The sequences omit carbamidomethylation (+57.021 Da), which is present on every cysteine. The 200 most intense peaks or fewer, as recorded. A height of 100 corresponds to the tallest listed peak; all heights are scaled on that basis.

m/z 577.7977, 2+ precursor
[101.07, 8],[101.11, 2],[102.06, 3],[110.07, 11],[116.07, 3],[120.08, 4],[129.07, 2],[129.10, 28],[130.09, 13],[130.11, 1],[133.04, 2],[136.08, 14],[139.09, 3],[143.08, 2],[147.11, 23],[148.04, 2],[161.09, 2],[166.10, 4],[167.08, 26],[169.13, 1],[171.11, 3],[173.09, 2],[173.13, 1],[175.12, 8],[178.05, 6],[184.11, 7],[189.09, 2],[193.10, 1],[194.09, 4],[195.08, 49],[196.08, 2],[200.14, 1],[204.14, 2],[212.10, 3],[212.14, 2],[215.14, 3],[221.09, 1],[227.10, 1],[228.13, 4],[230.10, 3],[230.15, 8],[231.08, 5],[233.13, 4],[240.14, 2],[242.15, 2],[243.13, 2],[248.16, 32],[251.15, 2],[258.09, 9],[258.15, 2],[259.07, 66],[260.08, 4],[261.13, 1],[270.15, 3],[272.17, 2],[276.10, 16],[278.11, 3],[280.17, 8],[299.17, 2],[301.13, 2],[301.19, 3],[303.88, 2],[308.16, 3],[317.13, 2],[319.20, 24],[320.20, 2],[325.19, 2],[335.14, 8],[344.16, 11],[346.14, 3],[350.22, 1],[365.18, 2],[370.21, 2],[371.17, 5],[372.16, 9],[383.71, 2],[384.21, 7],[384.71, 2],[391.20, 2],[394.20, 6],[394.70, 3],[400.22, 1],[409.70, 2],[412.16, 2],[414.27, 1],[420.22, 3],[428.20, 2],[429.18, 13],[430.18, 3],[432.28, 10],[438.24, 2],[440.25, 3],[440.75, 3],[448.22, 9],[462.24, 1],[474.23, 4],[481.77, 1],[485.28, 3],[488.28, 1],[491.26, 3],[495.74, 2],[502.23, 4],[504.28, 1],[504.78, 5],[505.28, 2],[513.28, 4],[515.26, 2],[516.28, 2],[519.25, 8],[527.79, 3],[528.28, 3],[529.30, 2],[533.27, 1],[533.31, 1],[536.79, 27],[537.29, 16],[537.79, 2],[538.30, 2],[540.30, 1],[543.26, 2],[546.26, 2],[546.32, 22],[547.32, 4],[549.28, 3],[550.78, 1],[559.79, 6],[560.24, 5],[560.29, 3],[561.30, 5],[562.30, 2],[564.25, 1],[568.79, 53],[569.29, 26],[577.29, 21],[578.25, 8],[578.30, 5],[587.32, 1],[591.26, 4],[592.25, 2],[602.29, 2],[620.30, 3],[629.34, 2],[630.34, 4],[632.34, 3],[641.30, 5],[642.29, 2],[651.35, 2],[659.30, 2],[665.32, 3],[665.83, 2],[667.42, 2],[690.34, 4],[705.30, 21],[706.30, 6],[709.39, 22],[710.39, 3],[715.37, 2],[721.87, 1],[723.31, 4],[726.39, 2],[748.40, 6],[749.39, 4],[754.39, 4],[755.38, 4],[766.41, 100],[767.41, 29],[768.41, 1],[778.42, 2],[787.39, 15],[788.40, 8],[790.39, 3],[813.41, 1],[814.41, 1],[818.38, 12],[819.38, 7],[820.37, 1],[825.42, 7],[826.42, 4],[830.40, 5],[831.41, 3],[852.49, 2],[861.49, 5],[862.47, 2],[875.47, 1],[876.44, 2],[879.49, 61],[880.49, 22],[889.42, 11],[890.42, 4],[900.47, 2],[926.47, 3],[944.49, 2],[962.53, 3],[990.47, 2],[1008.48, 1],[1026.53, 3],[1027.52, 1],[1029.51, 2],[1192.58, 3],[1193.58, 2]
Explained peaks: 101.07: a1 | 101.11: imm(K) | 129.10: y1-H2O | 130.09: y1-NH3 | 130.11: y1-H2O M+1 | 136.08: imm(Y) | 147.11: y1 | 171.11: internal IG | 173.09: internal AT | 193.10: internal GY-CO | 200.14: internal NL-CO | 212.10: b2-CH4SO | 221.09: internal GY | 228.13: internal NL | 230.15: y2-H2O | 233.13: internal M[+15.9949]I-CO | 248.16: y2 | 258.09: b2-H2O | 259.07: b2-NH3 | 260.08: b2-NH3 M+1 | 261.13: internal M[+15.9949]I | 276.10: b2 | 278.11: internal YN | 299.17: internal NLA | 301.19: y3-H2O | 319.20: y3 | 320.20: y3 M+1 | 325.19: b3-CH4SO | 335.14: internal GYN | 371.17: b3-H2O | 372.16: b3-NH3 | 383.71: y7^2 | 391.20: internal YNL | 400.22: internal NLAT | 414.27: y4-H2O | 428.20: b4-H2O | 429.18: b4-NH3 | 430.18: b4-NH3 M+1 | 432.28: y4 | 440.25: y8^2 | 440.75: y8^2 M+1 | 448.22: internal IGYN | 529.30: y5-NH3 | 546.32: y5 | 547.32: y5 M+1 | 568.79: p-H2O^2 | 569.29: p-H2O^2 M+1 | 591.26: b5-H2O | 592.25: b5-NH3 | 705.30: b6-H2O | 706.30: b6-H2O M+1 | 709.39: y6 | 710.39: y6 M+1 | 723.31: b6 | 748.40: y7-H2O | 749.39: y7-NH3 | 766.41: y7 | 767.41: y7 M+1 | 818.38: b7-H2O | 819.38: b7-NH3 | 861.49: y8-H2O | 862.47: y8-NH3 | 879.49: y8 | 880.49: y8 M+1 | 889.42: b8-H2O | 890.42: b8-H2O M+1 | 944.49: b9-CH4SO | 962.53: y9-CH4SO | 990.47: b9-H2O | 1008.48: b9 | 1026.53: y9 | 1027.52: y9 M+1
Candidate: QM[+15.9949]IGYNLATK (0.99)
Modifications: oxidation on M2
Molecular formula: C50H83N13O16S
Monoisotopic mass: 1153.5801 Da
Precursor mass error: +0.6 ppm
Matched intensity: 61%
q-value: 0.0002
Measured neutral mass: 1153.581 Da
Order taken from the database: none

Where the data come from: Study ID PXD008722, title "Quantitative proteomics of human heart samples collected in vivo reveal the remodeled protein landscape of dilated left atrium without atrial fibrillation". Sample organism: Homo sapiens. Experimental condition: material: right atrium biopsy; clinical group: mitral valve regurgitation; fraction: 8. The proteins had been digested by trypsin. Mass spectrometer Q Exactive, fragmentation HCD.